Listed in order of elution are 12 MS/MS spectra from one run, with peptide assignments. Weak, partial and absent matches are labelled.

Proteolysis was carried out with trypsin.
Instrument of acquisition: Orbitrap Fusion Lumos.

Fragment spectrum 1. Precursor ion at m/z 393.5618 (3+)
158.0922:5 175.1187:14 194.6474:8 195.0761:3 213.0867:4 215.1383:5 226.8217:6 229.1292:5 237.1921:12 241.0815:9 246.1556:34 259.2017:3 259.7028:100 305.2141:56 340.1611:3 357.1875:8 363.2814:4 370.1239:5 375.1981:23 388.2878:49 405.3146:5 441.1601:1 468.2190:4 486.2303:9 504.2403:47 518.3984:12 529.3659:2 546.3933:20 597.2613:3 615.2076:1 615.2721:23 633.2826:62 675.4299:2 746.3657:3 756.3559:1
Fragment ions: 158.0922 is y1-NH3; 175.1187 is y1; 229.1292 is y2-NH3; 246.1556 is y2; 305.2141 is intact tag; 357.1875 is y3-H2O; 375.1981 is y3; 405.3146 is a1; 486.2303 is y4-H2O; 504.2403 is y4; 518.3984 is a2; 529.3659 is b2-NH3; 546.3933 is b2; 615.2721 is y5-H2O; 633.2826 is y5; 675.4299 is b3; 746.3657 is y6
Proposed sequence: K(tmtpro)LEEEAR 95%
Formula: C44[13C]7H88N12[15N]2O17; Cleavages seen: 6 of 6; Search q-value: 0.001

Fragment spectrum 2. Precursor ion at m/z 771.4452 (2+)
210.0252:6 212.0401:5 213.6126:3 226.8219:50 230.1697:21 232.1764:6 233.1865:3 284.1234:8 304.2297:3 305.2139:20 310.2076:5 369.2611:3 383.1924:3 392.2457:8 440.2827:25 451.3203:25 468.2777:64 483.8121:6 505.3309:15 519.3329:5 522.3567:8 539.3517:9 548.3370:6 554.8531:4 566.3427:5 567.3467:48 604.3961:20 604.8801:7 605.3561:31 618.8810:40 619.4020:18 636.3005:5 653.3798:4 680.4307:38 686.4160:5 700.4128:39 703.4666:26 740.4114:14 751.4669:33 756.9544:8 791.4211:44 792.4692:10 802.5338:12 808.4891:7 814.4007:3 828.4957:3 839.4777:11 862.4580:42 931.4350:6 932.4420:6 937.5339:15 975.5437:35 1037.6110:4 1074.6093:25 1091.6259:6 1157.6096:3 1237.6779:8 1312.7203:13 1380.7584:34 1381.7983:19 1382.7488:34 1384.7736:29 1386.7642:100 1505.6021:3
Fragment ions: 305.2139 is intact tag; 440.2827 is a1; 451.3203 is y1; 468.2777 is b1; 539.3517 is a2; 548.3370 is y2; 567.3467 is b2; 605.3561 is y3; 680.4307 is b3; 751.4669 is b4; 791.4211 is y5; 808.4891 is b5; 862.4580 is y6; 937.5339 is b6; 975.5437 is y7; 1074.6093 is y8
Proposed sequence: (tmtpro)-YVLAGEGN(-nh3)K(tmtpro) 75%

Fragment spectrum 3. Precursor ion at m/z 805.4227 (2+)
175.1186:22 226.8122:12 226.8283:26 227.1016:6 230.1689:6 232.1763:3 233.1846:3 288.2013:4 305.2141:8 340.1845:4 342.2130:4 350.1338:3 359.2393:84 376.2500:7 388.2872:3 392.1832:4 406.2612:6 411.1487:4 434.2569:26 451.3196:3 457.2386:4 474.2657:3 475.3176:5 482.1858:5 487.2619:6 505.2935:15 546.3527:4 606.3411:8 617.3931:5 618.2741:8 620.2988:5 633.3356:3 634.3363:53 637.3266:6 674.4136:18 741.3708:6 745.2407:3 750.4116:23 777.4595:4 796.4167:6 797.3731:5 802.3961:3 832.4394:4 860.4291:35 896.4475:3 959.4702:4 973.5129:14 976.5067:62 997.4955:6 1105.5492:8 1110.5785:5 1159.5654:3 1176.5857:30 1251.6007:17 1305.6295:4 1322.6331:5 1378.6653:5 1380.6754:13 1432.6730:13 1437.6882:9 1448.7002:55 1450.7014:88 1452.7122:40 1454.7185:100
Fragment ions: 175.1186 is y1; 227.1016 is int(EP); 288.2013 is y2; 305.2141 is intact tag; 340.1845 is int(PEI); 342.2130 is y3-NH3; 350.1338 is int(YN(deam)A); 359.2393 is y3; 392.1832 is int(IYN(deam)); 406.2612 is a1; 434.2569 is b1; 457.2386 is y4-NH3; 474.2657 is y4; 505.2935 is b2; 606.3411 is a3; 618.2741 is int(PEIYN(deam)); 620.2988 is y5-NH3; 634.3363 is b3; 637.3266 is y5; 750.4116 is y6; 796.4167 is precursor-H2O^2; 832.4394 is a5; 860.4291 is b5; 973.5129 is b6; 976.5067 is y8; 1105.5492 is y9; 1159.5654 is y10-NH3; 1176.5857 is y10; 1251.6007 is b8; 1322.6331 is b9
Proposed sequence: (tmtpro)-EAEPEIYN(deam)AIR 99%
Formula: C65[13C]7H113N15[15N]2O24; Cleavages seen: 9 of 10; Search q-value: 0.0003

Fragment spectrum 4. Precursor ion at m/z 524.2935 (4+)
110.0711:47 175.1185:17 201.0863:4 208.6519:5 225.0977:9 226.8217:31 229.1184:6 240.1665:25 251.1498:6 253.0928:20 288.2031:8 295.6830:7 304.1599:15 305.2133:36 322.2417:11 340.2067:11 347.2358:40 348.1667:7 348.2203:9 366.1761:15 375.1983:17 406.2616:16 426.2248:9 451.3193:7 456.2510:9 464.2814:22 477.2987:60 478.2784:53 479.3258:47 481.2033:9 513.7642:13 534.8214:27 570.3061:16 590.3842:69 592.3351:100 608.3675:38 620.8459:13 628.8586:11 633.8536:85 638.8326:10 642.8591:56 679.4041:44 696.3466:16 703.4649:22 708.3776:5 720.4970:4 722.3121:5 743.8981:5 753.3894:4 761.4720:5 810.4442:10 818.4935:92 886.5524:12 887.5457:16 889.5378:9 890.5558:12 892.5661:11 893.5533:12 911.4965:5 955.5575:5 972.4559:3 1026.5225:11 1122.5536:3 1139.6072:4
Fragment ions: no assignments
Proposed sequence: unidentified

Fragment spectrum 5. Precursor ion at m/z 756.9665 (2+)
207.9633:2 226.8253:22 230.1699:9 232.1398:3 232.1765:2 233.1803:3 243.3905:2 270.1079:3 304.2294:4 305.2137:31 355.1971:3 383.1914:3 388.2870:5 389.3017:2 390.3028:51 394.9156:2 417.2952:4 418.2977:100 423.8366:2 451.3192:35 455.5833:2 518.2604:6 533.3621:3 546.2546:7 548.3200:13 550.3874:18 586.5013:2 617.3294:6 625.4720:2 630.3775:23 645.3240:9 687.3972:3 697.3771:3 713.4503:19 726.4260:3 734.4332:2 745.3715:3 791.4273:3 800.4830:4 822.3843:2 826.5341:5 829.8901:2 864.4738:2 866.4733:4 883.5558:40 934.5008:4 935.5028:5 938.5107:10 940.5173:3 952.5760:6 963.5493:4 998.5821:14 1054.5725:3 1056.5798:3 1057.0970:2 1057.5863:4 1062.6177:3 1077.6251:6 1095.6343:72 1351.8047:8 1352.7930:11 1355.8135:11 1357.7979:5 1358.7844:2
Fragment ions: 270.1079 is int(PN(deam)G); 305.2137 is intact tag; 383.1914 is int(PN(deam)GL); 390.3028 is a1; 418.2977 is b1; 451.3192 is y1; 533.3621 is y2-NH3; 546.2546 is int(PN(deam)GLY); 548.3200 is y7^2; 550.3874 is y2; 630.3775 is b3; 645.3240 is int(PN(deam)GLYV); 687.3972 is b4; 713.4503 is y3; 800.4830 is b5; 826.5341 is y4; 883.5558 is y5; 963.5493 is b6; 998.5821 is y6; 1062.6177 is b7; 1095.6343 is y7
Proposed sequence: (tmtpro)-IPN(deam)GLYVK(tmtpro) 99%
Formula: C59[13C]14H119N11[15N]4O18; Cleavages seen: 7 of 7; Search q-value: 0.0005

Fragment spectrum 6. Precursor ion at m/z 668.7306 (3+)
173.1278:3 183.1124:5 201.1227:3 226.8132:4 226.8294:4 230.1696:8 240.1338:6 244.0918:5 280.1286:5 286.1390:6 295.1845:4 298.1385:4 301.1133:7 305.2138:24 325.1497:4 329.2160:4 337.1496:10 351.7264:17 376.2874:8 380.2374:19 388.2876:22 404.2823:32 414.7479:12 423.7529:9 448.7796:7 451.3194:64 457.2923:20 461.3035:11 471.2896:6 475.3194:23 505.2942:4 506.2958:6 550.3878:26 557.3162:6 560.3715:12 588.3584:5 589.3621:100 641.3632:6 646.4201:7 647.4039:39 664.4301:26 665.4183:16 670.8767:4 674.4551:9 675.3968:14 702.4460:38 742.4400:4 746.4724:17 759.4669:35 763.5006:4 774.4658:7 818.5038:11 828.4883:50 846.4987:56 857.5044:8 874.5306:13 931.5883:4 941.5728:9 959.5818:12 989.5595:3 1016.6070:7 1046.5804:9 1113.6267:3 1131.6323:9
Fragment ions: no assignments
Proposed sequence: unassigned

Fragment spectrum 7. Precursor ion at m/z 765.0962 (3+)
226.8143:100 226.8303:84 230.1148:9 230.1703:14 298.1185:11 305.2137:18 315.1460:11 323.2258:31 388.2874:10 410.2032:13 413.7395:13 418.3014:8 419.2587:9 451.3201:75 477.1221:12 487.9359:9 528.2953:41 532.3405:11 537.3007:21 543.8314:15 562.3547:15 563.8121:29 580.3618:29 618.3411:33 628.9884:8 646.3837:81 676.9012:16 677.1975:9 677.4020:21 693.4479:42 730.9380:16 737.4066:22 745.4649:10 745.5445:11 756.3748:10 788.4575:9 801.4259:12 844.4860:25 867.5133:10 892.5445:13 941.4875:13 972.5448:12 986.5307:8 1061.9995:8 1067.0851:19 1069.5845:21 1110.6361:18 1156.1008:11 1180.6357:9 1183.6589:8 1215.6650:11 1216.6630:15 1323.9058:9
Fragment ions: 305.2137 is intact tag; 419.2587 is b1; 451.3201 is y1; 532.3405 is b2; 562.3547 is y2-H2O; 580.3618 is y2; 646.3837 is b3; 693.4479 is y3; 844.4860 is b5; 892.5445 is y5; 972.5448 is b6; 1215.6650 is b9; 1216.6630 is b9 isotope
Proposed sequence: (tmtpro)-NINPTQTAAWQALQ(deam)K(tmtpro) 99%
Formula: C90[13C]14H167N23[15N]4O30; Cleavages seen: 10 of 14; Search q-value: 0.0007

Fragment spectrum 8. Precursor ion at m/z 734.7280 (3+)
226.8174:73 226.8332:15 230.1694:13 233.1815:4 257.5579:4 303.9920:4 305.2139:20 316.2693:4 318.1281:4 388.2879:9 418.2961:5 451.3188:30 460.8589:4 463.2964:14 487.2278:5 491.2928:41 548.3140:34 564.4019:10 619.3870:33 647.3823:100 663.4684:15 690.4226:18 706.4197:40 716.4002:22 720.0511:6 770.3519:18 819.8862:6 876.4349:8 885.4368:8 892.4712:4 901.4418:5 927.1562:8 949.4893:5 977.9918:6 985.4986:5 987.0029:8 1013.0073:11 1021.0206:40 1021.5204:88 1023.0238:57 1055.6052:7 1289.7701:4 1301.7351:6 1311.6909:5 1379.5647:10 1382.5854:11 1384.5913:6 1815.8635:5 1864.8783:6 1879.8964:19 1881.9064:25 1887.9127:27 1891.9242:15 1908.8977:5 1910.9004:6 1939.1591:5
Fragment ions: 305.2139 is intact tag; 451.3188 is y1; 564.4019 is y2; 663.4684 is y3; 892.4712 is y13^2; 901.4418 is b5; 1055.6052 is y7; 1301.7351 is y9
Proposed sequence: (tmtpro)-NTSYMFVTGPDVIK(tmtpro), carrying a sodium ion in place of a proton (+21.982 Da) at an undetermined site 40%

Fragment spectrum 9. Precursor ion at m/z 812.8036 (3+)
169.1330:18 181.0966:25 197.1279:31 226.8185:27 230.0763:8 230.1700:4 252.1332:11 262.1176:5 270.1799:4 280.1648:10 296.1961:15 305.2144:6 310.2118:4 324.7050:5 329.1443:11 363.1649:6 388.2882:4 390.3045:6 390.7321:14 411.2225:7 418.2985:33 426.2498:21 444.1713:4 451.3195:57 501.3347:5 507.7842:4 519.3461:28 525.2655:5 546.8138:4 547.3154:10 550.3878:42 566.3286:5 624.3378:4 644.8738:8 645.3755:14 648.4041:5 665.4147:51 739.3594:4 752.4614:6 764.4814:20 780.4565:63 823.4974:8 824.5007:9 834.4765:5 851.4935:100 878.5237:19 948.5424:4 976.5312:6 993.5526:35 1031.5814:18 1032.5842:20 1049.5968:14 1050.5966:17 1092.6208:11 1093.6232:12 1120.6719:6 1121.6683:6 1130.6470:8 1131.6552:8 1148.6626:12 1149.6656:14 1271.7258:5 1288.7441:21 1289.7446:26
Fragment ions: 169.1330 is int(VP-CO); 197.1279 is int(VP); 230.0763 is int(N(deam)N); 262.1176 is int(FN); 296.1961 is int(VPV); 305.2144 is intact tag; 329.1443 is int(VN(deam)N); 363.1649 is int(TFN); 390.3045 is a1; 411.2225 is int(PVVN(deam)); 418.2985 is b1; 444.1713 is int(N(deam)NVD); 451.3195 is y1; 501.3347 is b2-H2O; 519.3461 is b2; 525.2655 is int(PVVN(deam)N); 546.8138 is y7^2; 550.3878 is y2; 624.3378 is int(PVVN(deam)NV); 644.8738 is y9^2; 648.4041 is b3-H2O; 665.4147 is y3; 752.4614 is a4; 764.4814 is y4; 780.4565 is b4; 823.4974 is a5; 851.4935 is b5; 878.5237 is y5; 948.5424 is b6; 976.5312 is y6-NH3; 993.5526 is y6; 1031.5814 is b7-H2O; 1032.5842 is b7-H2O isotope; 1049.5968 is b7; 1050.5966 is b7 isotope; 1092.6208 is y7; 1093.6232 is y7 isotope; 1120.6719 is a8; 1121.6683 is a8 isotope; 1130.6470 is b8-H2O; 1131.6552 is b8-H2O isotope; 1148.6626 is b8; 1149.6656 is b8 isotope; 1271.7258 is y9-NH3; 1288.7441 is y9; 1289.7446 is y9 isotope
Proposed sequence: (tmtpro)-ITFNAPTVPVVN(deam)NVDVK(tmtpro) 95%
Formula: C99[13C]14H184N22[15N]4O32; Cleavages seen: 14 of 16

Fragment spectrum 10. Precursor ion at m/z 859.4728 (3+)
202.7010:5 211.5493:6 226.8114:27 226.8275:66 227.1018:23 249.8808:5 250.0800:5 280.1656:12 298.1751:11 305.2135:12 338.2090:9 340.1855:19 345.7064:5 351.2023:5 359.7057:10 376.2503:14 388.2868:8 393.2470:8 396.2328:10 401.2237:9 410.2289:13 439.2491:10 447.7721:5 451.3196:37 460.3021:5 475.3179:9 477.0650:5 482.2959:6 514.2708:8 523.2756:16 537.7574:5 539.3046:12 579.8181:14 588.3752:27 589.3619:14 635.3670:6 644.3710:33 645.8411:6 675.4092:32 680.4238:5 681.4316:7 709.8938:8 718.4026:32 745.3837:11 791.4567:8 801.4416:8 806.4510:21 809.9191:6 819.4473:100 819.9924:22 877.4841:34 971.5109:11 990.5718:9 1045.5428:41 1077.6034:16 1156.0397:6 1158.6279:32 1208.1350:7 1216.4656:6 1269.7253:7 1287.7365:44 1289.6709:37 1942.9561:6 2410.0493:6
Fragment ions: 227.1018 is int(PE); 280.1656 is int(PLS-H2O); 298.1751 is int(PLS); 305.2135 is intact tag; 338.2090 is y3^2; 340.1855 is int(PEL); 376.2503 is b1; 439.2491 is y5^2; 451.3196 is y1; 475.3179 is b2; 482.2959 is int(PLSIA); 539.3046 is y7^2; 588.3752 is y2; 589.3619 is b3; 635.3670 is y9-H2O^2; 644.3710 is y9^2; 675.4092 is y3; 709.8938 is y10^2; 718.4026 is b4; 791.4567 is a5; 801.4416 is b5-H2O; 806.4510 is y4; 819.4473 is b5; 877.4841 is y5; 990.5718 is y6; 1045.5428 is b7; 1077.6034 is y7; 1158.6279 is b8; 1269.7253 is y9-H2O; 1287.7365 is y9; 1289.6709 is b9
Proposed sequence: (tmtpro)-AVNETPELMPLSIAMSHK(tmtpro) 99%
Formula: C101[13C]14H192N24[15N]4O33S2; Cleavages seen: 15 of 17; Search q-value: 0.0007

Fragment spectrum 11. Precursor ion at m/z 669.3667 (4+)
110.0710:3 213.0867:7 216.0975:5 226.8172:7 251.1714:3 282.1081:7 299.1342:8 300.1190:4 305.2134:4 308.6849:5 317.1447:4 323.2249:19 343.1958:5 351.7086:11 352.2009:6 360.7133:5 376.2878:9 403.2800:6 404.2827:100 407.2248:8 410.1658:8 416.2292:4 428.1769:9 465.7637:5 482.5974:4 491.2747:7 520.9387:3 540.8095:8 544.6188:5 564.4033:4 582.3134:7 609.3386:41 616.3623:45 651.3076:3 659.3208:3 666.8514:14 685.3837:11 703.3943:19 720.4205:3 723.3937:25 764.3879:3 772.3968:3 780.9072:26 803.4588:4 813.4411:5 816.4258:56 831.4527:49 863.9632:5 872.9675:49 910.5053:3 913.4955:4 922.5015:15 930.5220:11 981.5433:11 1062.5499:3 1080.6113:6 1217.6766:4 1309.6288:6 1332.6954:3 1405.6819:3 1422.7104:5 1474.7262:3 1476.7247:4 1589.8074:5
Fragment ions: no assignments
Proposed sequence: unassigned

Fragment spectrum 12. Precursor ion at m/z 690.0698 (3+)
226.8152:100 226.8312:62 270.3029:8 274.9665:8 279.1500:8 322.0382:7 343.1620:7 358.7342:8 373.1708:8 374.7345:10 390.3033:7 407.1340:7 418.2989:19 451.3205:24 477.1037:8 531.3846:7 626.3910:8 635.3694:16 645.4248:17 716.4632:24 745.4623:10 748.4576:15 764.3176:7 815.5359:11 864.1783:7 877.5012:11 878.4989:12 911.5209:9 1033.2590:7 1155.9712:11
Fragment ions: 343.1620 is int(VQD); 374.7345 is y4^2; 390.3033 is a1; 418.2989 is b1; 451.3205 is y1; 531.3846 is b2; 635.3694 is y3; 645.4248 is b3; 716.4632 is b4; 748.4576 is y4; 815.5359 is b5; 911.5209 is y5
Proposed sequence: (tmtpro)-LINAVQDVYLD(-h2o)SK(tmtpro) 55% / (tmtpro)-LINAVQDVYLDS(-h2o)K(tmtpro) 35%
These differ only in where the modification sits.